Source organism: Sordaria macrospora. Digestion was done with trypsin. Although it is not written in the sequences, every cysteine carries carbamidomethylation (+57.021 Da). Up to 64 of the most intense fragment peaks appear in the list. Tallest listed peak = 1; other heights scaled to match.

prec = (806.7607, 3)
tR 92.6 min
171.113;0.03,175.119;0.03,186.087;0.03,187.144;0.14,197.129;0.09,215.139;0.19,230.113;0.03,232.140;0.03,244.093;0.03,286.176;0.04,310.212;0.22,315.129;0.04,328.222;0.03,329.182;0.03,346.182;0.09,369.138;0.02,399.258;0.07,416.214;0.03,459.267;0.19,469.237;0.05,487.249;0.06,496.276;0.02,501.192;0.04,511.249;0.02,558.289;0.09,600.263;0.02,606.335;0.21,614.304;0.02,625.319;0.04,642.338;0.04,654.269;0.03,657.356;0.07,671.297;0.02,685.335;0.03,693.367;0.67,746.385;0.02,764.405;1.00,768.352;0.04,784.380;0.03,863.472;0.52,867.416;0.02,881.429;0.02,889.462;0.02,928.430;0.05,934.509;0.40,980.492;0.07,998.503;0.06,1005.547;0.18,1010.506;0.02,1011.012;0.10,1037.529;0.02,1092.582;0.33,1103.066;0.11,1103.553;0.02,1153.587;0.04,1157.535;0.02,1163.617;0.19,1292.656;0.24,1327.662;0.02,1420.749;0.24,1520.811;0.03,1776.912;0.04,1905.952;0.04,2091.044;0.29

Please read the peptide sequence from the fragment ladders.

From precursor m/z 806.7607 and charge 3+, the neutral mass comes to 2417.260 Da.

y ladder from the C-terminus, baseline water + proton = 19.018:
y1 175.119: +156.101 = R
y2 232.140: +57.021 = G
y3 346.182: +114.042 = N
y4 459.267: +113.085 = L/I
y5 606.335: +147.068 = F
y6 693.367: +87.032 = S
y7 764.405: +71.038 = A
y8 863.472: +99.067 = V
y9 934.509: +71.037 = A
y10 1005.547: +71.038 = A
y11 1092.582: +87.035 = S
y12 1163.617: +71.035 = A
y13 1292.656: +129.039 = E
y14 1420.749: +128.093 = K
y? 1776.912: +356.163 = an unresolved gap
y? 1905.952: +129.040 = E
y? 2091.044: +185.092 = a gap that may be A + N, or G + Q (this step gives no order)
Delta mass, final y ion to intact peptide (MH+): 327.22 = an unresolved gap

The b-ion series, read from the N-terminus, with a start of 1.007 (one proton):
b2 215.139: +214.132 = a gap that may be L/I + T (this step gives no order)
b3 328.222: +113.083 = L/I
b4 399.258: +71.036 = A
b6 642.338: +243.080 = a gap that may be D + Q, or E + N (this step gives no order)
b? 998.503: +356.165 = an unresolved gap

b 399.258 plus y 1905.952 differs from the neutral mass plus two protons by 114.06 = N

Putting the steps together: [gap 214.132]LANE[gap 356.165]KEASAAVASFLNGR. This is not a full sequence. L is written for L/I.

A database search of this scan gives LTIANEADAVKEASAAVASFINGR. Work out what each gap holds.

LT weighs 214.132, for the gap of 214.132.
ADAV weighs 356.170, for the gap of 356.165.
The whole peptide comes to 2417.255 Da, against 2417.260 measured.

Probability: 99%
Peak identities:
175.119: y1 +R
232.140: y2 +G
346.182: y3 +N
459.267: y4 +I
606.335: y5 +F
693.367: y6 +S
764.405: y7 +A
863.472: y8 +V
934.509: y9 +A
1005.547: y10 +A
1092.582: y11 +S
1163.617: y12 +A
1292.656: y13 +E
1420.749: y14 +K
1776.912: y18
1905.952: y19 +E
1010.506: y20^2+ +N
2091.044: y21 +A
215.139: b2 +LT
328.222: b3 +I
399.258: b4 +A
642.338: b6 +NE
998.503: b10
980.492: b20^2+
746.385: y7-H2O
197.129: b2-H2O
310.212: b3-H2O
496.276: b5-NH3
625.319: b6-NH3
881.429: b9-H2O
187.144: a2
171.113: internal AV
186.087: internal AN
230.113: internal ASA
244.093: internal NE
286.176: internal TIA
315.129: internal ANE
329.182: internal KEA
416.214: internal KEAS